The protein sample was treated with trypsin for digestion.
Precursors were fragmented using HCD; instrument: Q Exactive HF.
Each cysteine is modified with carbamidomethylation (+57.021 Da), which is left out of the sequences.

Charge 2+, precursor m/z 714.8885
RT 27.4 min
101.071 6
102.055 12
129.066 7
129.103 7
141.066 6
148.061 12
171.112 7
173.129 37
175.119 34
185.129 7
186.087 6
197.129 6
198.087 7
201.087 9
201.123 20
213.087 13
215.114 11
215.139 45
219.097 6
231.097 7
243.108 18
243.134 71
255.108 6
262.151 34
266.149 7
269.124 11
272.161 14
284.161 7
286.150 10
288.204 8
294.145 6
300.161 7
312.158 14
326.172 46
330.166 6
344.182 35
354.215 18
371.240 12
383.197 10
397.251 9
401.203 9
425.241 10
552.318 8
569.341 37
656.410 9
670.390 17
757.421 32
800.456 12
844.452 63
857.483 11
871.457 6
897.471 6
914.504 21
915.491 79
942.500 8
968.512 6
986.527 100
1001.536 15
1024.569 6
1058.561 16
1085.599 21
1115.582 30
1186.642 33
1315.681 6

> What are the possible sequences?
IETVAASSTPTPVR (confidence 99%)

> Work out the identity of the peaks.
* 986.527 = y_10
* 915.491 = y_9
* 243.134 = b_2
* 844.452 = y_8
* 326.172 = b_3-H2O
* 215.139 = a_2
* 173.129 = int. TV-CO
* 569.341 = y_5
* 344.182 = b_3
* 175.119 = y_1
* 1186.642 = y_12
* 757.421 = y_7
* 1085.599 = y_11
* 201.123 = int. TV
* 354.215 = y_3-NH3
* 670.390 = y_6
* 272.161 = int. TVA
* 312.158 = int. ETV-H2O
* 213.087 = int. ET-H2O
* 371.240 = y_3
* 102.055 = imm E
* 425.241 = b_4-H2O
* 401.203 = int. ETVA
* 552.318 = y_5-NH3
* 171.112 = int. VA
* 231.097 = int. ET
* 968.512 = y_10-H2O
* 330.166 = int. ETV
* 897.471 = y_9-H2O
* 197.129 = int. PV
* 1315.681 = y_13
Likely interfering peptide: AGGGAGGSGGSGPSAILR [z=2] - b_2 129.066, b_3 186.087, b_4 243.108, y_2 288.204, y_6 656.410, y_9 857.483, y_10 914.504, y_11 1001.536, y_12 1058.561, y_13 1115.582